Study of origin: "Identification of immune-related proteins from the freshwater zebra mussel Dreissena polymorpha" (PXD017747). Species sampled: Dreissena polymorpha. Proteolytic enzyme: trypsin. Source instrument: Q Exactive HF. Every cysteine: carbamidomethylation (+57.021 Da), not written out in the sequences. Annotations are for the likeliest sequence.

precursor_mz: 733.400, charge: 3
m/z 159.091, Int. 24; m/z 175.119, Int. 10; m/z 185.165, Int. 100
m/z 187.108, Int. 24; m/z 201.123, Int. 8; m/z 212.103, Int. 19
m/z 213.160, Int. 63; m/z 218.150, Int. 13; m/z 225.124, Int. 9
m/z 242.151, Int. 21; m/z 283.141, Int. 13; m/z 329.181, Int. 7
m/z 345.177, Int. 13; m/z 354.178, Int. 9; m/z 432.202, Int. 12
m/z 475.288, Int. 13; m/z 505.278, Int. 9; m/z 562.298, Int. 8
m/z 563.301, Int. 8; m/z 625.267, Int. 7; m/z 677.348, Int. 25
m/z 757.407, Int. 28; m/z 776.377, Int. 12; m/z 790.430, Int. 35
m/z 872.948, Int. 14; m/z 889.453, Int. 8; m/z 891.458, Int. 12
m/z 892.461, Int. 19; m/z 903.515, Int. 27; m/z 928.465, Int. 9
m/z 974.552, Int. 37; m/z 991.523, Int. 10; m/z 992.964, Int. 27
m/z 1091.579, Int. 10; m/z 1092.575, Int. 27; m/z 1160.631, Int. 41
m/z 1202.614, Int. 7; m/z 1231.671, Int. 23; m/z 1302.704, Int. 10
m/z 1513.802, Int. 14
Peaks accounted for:
218.15 → y2 +AK
475.29 → y4 +KE
677.35 → y6 +SD
790.43 → y7 +L
903.52 → y8 +I
974.55 → y9 +A
1160.63 → y10 +W
1231.67 → y11 +A
1302.70 → y12 +A
1513.80 → y14 +PN
757.41 → y14 2+
872.95 → y17 2+ +SGS
213.16 → b2 +VI
201.12 → y2-NH3
329.18 → y3-H2O
928.47 → y18-NH3 2+
185.17 → a2
212.10 → int. PN
242.15 → int. LQ
283.14 → int. PNA
354.18 → int. PNAA
159.09 → immonium W
Likeliest peptide: VILQSGSPNAAWAILSDKEAK
Confidence in the match: very high
Precursor neutral mass: 2197.178 Da
Order not fixed by the main ion series: V1-I2, L3-Q4, S5-S7, P8-N9, S16-D17, K18-E19, A20-K21